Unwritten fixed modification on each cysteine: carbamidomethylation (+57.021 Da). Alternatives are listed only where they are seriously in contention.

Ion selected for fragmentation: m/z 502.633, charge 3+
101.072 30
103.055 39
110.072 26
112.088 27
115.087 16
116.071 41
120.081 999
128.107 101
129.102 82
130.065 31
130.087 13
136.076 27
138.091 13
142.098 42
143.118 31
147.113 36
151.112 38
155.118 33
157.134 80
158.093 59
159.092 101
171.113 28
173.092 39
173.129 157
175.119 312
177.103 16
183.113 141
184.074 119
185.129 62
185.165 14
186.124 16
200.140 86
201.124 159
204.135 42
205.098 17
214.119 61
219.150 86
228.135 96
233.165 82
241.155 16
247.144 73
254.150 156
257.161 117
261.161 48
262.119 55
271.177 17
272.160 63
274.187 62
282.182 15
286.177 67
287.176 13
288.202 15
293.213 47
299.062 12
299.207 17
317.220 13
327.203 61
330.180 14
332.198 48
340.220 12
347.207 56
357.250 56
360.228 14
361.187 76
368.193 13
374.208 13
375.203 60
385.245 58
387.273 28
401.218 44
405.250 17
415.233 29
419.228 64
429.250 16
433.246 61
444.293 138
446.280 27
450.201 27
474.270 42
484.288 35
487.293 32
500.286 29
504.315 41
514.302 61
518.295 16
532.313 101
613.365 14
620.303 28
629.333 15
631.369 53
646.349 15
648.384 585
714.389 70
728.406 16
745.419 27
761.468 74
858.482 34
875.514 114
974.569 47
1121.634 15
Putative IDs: {"VTAIFVNIFGGIVR": "99%"}
Modified residues: none
Chemical formula: C72H116N18O17
Theoretical neutral mass: 1504.8766 Da
Share of listed intensity explained: 76%
Neutral mass: 1504.877 Da
Order not fixed by the main ion series: V1-T2, F9-G10
Fragment ions:
  120.08 immonium F
  648.38 y6
  175.12 y1
  201.12 b2
  173.13 a2
  254.15 b3-H2O
  183.11 b2-H2O
  444.29 y4
  257.16 y2-NH3
  875.51 y8
  532.31 b5
  228.14 int. NI
  200.14 int. NI-CO
  219.15 int. FV-CO
  233.17 int. IF-CO
  157.13 int. AI-CO
  361.19 int. FVN
  761.47 y7
  247.14 int. FV
  286.18 int. TAI
  272.16 b3
  274.19 y2
  185.13 int. AI
  433.25 int. TAIF
  214.12 int. VN
  514.30 b5-H2O
  327.20 int. VNI
  375.20 int. NIF
  158.09 y1-NH3
  385.25 b4
  357.25 a4
  262.12 int. FGG
  332.20 int. AIF
  261.16 int. IF
  974.57 y9
  474.27 int. IFVN
  504.32 a5
  173.09 int. TA
  484.29 y5-NH3
  858.48 y8-NH3
  143.12 int. GI-CO
  387.27 y3
  171.11 int. GI
  112.09 immonium R-NH3
  745.42 b7
  205.10 int. FG
  728.41 b7-NH3
  177.10 int. FG-CO
  186.12 int. VN-CO
  1121.63 y10
  613.37 b6-H2O
  360.23 int. IFV

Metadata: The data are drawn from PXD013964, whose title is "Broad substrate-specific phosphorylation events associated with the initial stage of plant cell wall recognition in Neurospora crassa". Sample organism: Neurospora crassa. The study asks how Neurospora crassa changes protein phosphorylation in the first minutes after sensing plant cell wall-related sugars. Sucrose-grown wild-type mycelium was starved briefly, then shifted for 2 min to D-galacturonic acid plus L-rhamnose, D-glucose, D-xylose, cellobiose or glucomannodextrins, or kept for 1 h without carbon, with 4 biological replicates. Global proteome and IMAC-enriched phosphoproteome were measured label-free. Conditions of this sample: strain: FGSC 2489; genotype: wild type; medium: Vogel's salts, pre-grown on 2% sucrose; treatment: D-galacturonic acid + L-rhamnose; dose: 1 mM each; time: 2 minute. For digestion, trypsin was used. The instrument was Q Exactive.